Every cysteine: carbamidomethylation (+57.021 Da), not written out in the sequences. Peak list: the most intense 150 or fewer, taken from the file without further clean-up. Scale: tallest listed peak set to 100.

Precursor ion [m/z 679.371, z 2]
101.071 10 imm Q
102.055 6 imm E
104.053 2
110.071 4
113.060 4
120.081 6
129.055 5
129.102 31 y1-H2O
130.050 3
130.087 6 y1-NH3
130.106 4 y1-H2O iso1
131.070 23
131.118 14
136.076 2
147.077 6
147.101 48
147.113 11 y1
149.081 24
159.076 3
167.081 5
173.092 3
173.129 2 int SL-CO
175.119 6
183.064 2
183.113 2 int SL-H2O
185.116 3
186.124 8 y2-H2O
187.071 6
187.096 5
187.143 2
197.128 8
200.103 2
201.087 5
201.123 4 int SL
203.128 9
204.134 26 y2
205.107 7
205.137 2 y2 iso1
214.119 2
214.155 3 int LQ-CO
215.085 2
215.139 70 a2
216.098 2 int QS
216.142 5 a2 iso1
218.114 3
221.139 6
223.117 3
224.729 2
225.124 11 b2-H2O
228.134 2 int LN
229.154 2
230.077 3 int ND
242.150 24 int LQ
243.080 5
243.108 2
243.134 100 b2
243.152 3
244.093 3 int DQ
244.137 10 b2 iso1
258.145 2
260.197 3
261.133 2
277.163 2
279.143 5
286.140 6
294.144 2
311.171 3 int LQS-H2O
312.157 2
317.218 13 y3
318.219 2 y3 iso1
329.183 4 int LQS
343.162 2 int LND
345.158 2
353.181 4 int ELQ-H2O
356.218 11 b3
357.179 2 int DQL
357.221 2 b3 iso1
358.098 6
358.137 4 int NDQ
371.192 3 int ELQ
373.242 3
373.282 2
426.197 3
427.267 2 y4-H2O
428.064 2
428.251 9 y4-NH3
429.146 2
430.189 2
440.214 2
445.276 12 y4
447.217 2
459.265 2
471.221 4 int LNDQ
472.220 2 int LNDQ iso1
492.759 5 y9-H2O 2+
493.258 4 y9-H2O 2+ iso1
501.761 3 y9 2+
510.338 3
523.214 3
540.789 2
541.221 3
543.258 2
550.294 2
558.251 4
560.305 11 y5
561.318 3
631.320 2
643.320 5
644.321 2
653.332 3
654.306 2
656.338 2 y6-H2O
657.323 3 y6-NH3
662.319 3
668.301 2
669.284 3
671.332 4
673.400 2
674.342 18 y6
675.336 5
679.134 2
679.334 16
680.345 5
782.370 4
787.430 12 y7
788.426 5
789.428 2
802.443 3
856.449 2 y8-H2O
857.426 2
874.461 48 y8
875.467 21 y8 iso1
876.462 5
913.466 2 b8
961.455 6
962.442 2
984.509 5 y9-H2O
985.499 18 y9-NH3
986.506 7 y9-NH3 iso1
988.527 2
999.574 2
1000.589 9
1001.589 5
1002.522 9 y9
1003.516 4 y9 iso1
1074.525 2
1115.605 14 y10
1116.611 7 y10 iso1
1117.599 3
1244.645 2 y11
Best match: LELQSLNDQLGK
Confidence: confident
Other candidates: none
Chemical formula: C58H100N16O21 | Monoisotopic mass: 1356.7249 Da

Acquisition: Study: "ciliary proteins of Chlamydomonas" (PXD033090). Sample from Chlamydomonas reinhardtii. Recorded for this sample: strain: 21gr (CC-1690, mt+); genotype: wild type; material: cilia. Enzymatic digestion was performed using trypsin. Spectra from Q Exactive HF, fragmentation method HCD.